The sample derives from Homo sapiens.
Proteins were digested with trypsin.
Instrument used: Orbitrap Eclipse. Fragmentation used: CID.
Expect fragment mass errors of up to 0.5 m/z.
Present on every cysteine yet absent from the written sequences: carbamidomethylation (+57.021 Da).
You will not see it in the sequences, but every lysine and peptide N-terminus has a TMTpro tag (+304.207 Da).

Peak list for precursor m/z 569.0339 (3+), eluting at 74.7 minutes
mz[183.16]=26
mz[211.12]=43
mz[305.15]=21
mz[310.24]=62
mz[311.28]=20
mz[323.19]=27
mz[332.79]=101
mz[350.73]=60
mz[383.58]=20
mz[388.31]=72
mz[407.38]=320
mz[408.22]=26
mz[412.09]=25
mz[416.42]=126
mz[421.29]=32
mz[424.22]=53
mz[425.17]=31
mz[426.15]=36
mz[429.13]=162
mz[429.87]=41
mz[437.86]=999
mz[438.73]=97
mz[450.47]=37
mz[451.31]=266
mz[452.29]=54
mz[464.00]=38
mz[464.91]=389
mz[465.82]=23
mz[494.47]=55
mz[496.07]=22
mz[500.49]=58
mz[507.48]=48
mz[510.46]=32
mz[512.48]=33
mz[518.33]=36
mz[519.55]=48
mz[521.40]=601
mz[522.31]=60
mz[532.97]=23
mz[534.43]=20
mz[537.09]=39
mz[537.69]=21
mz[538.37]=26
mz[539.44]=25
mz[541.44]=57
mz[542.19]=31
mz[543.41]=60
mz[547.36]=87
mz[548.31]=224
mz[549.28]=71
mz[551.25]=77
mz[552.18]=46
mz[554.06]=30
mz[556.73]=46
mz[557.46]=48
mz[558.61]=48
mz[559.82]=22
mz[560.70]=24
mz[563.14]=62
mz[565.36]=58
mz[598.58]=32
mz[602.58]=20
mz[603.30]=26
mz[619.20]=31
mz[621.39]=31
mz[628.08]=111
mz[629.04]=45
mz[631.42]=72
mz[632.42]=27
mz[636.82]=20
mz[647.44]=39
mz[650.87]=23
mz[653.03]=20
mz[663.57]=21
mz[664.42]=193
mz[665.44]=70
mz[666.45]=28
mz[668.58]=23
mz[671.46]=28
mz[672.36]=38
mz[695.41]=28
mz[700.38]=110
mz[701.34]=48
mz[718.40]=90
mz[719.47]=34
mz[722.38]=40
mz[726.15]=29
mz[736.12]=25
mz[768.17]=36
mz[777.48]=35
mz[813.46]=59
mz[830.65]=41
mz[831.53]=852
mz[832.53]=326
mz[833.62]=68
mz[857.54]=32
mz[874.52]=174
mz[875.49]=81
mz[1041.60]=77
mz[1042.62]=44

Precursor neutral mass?
A neutral mass of 1704.080 Da follows from (m/z − 1.00728) × 3.

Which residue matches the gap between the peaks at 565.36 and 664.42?
Here the gap is 99.06, a match for valine (V) with its residue mass of 99.07.

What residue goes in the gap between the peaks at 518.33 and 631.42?
The step is 113.09; leucine or isoleucine (L/I) has residue mass 113.08 and matches it.

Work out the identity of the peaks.
y5^2 = 437.86, b5 = 831.53, b7^2 = 521.40, b6^2 = 464.91, b5 13C = 832.53, b5-H2O^2 = 407.38, y1 = 451.31, y2-NH3 = 548.31, y3 = 664.42, y5 = 874.52, b5^2 = 416.42, b9^2 = 628.08, b4-H2O = 700.38, y3^2 = 332.79, b4 = 718.40, y2-H2O = 547.36, y5 13C = 875.49, b7 = 1041.60, b3 = 631.42, y2-NH3 13C = 549.28, y3 13C = 665.44, y2 = 565.36, y1 13C = 452.29, b4-H2O 13C = 701.34, b7 13C = 1042.62, b2 = 518.33, y4 = 777.48, b4 13C = 719.47, b3 13C = 632.42

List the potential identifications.
NVLSLPIVNK [0.99]

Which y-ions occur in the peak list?
y1, y2, y3, y4 and y5.